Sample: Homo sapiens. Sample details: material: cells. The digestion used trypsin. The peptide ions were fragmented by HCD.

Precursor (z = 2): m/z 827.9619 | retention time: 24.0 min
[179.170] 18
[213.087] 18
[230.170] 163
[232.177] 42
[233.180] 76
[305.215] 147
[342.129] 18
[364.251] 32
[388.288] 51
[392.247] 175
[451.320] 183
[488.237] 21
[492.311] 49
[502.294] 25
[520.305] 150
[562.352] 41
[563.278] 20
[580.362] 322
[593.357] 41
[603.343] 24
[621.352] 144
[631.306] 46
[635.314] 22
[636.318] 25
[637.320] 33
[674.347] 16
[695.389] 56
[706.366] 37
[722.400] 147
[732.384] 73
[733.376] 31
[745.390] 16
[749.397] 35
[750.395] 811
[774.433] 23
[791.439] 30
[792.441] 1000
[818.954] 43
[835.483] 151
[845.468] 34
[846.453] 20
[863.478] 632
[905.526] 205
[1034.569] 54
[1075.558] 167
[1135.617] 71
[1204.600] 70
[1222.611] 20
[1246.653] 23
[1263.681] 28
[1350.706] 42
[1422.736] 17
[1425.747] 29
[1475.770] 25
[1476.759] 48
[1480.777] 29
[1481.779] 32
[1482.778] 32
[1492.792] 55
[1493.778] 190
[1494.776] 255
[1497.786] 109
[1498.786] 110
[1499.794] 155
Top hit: [TMTpro]-SQTELPDEK[TMTpro] (confidence 99%)
Modifications: a TMTpro tag on the N-terminus and a TMTpro tag on K9
Elemental formula: C59[13C]14H121N13[15N]4O25
Error: +1.3 ppm
Explained intensity: 73%
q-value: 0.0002
Protein match: Ribonucleases P/MRP protein subunit POP1 (POP1, Q99575)
Residues: 371-379
Taxon: Homo sapiens
Neutral mass: 1653.909 Da
Peak annotations: {"y1": 451.320, "y2": 580.362, "y3": 695.389, "y4": 792.441, "y5": 905.526, "y6": 1034.569, "y7": 1135.617, "y8": 1263.681, "b1": 392.247, "b2": 520.305, "b3": 621.352, "b4": 750.395, "b5": 863.478, "b7": 1075.558, "b8": 1204.600, "y2-H2O": 562.352, "y4-H2O": 774.433, "y8-NH3": 1246.653, "b2-H2O": 502.294, "b3-H2O": 603.343, "b4-H2O": 732.384, "b5-H2O": 845.468, "b5-NH3": 846.453, "a1": 364.251, "a2": 492.311, "a3": 593.357, "a4": 722.400, "a5": 835.483, "precursor-H2O++": 818.954, "internal PD": 213.087, "internal PDE": 342.129, "tag ion": 305.215}